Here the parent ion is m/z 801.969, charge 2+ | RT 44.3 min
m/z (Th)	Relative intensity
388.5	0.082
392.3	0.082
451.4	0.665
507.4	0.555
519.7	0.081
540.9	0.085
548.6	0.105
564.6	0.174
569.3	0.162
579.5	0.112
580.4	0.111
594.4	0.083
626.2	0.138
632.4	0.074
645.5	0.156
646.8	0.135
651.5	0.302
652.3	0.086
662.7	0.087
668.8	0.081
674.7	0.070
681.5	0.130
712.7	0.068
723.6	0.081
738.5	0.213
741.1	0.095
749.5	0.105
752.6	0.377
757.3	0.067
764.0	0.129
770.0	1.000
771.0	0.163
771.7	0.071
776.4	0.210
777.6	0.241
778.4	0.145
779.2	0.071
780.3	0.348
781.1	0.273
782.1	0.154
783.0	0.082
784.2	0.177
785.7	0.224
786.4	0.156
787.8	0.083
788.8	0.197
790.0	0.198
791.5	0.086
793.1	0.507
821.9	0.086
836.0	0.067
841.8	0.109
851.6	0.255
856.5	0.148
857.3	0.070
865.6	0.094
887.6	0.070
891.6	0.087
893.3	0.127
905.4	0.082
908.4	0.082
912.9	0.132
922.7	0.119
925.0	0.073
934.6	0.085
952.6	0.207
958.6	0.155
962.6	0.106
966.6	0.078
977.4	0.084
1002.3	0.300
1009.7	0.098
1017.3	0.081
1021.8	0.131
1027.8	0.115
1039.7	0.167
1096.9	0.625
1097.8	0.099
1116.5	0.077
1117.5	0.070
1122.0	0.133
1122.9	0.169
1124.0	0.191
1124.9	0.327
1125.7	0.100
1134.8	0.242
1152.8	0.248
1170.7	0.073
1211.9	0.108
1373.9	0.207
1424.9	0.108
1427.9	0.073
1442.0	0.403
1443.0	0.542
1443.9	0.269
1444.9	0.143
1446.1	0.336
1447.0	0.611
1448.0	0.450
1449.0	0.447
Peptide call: (tmtpro)-SDSSGLTSLK(tmtpro)
ID confidence: almost certain
Modifications: a TMTpro tag on the N-terminus and a TMTpro tag on K10; Calculated mass: 1601.9121 Da; Protein match: Nucleolar protein 8 (NOL8, Q76FK4); Location: 712-721
Peaks accounted for:
y1	451.4
y2	564.6
y3	651.5
y4	752.6
y5	865.6
y6	922.7
y7	1009.7
y8	1096.9
y9	1211.9
b1	392.3
b2	507.4
b3	594.4
b4	681.5
b5	738.5
b6	851.6
b7	952.6
b8	1039.7
b9	1152.8
b7-H2O	934.6
b9-H2O	1134.8
parent-H2O^2	793.1
y3 13C	652.3
y8 13C	1097.8

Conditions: This sample is of Homo sapiens origin. Sample conditions: strain: Ramos; material: cells. Protein cleavage by trypsin. Precursors were fragmented using CID. Fragment masses are of low resolution, good to about 0.5 m/z.